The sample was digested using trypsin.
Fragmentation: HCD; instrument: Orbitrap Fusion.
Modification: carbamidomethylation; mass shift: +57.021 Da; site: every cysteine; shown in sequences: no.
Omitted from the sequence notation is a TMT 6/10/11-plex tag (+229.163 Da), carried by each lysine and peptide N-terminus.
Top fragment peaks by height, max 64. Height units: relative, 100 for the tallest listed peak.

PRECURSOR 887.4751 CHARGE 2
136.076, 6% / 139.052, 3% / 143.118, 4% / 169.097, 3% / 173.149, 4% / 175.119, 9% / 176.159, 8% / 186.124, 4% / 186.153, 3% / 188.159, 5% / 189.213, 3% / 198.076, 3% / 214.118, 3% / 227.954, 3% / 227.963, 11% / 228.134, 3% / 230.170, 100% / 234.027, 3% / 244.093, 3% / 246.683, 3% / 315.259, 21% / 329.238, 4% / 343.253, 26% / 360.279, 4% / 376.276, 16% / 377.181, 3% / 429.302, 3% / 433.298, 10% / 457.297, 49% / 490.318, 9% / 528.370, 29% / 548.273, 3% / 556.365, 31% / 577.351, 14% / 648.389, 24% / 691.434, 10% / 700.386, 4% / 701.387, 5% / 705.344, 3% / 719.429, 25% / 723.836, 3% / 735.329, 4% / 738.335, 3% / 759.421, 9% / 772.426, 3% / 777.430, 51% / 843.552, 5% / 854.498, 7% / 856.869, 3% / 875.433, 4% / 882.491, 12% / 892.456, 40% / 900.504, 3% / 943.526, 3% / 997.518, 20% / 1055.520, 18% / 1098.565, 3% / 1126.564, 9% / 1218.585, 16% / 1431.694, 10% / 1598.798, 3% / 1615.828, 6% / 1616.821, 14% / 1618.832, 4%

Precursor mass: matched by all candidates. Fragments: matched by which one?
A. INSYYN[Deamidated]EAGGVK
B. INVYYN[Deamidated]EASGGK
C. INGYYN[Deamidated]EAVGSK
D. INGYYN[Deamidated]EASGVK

B: INVYYN[Deamidated]EASGGK. The b and y ion matches total 4 for A, 17 for B, 4 for C and 4 for D.

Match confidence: confident, 99%
Fragment matches: imm(Y) (136.076), NV-CO internal (186.124), NV internal (214.118), whole tag (230.170), a1 (315.259), b1 (343.253), y1 (376.276), NVY internal (377.181), a2 (429.302), y2 (433.298), b2 (457.297), y3 (490.318), a3 (528.370), b3 (556.365), y4 (577.351), y5 (648.389), a4 (691.434), b4 (719.429), y6-H2O (759.421), y6 (777.430), a5 (854.498), y7-NH3 (875.433), b5 (882.491), y7 (892.456), b6 (997.518), y8 (1055.520), a7 (1098.565), b7 (1126.564), y9 (1218.585), y11 (1431.694)